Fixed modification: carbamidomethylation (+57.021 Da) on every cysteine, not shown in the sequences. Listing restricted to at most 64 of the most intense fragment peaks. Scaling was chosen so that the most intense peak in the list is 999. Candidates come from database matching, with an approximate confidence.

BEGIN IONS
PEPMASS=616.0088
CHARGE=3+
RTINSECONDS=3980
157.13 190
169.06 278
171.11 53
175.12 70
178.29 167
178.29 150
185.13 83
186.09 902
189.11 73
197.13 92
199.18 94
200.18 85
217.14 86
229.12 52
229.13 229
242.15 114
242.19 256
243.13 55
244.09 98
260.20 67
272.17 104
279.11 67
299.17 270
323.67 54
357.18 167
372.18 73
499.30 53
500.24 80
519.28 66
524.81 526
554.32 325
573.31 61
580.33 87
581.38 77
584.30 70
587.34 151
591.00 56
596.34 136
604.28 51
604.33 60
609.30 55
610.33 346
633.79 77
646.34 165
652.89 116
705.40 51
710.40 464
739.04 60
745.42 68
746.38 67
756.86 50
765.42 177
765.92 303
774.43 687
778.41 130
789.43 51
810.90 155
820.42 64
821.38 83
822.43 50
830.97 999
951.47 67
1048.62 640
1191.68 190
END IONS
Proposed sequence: GQIQDIE(+14.02)PEQIHLAIK
How sure: 90%
PTMs: methylation on E7; Chemical formula: C82H136N22O26; Calculated mass: 1844.9996 Da; Precursor error: +2.7 ppm; Share of listed intensity explained: 72%; Bonds covered: 8 of 15; Taxon: Escherichia coli; Measured neutral mass: 1845.005 Da
Peak labels: 260.20 -> y2, 581.38 -> y5, 1048.62 -> y9, 524.81 -> y9^2, 1191.68 -> y10, 596.34 -> y10^2, 652.89 -> y11^2, 710.40 -> y12^2, 774.43 -> y13^2, 830.97 -> y14^2, 554.32 -> y14^3, 186.09 -> b2, 299.17 -> b3, 242.19 -> y2-H2O, 587.34 -> y10-H2O^2, 765.42 -> y13-H2O^2, 765.92 -> y13-NH3^2, 169.06 -> b2-NH3, 610.33 -> prec-NH3^3, 157.13 -> int. LA-CO, 185.13 -> int. LA, 229.12 -> int. DI, 242.15 -> int. QI, 244.09 -> int. QD, 357.18 -> int. IQD, 372.18 -> int. DIE(+14.02), 500.24 -> int. QDIE(+14.02)

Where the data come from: Taxonomy: Escherichia coli. Conditions of this sample: fraction: peptide SEC fraction 9. The protease used was trypsin. Recorded with HCD fragmentation (instrument: Orbitrap Fusion Lumos).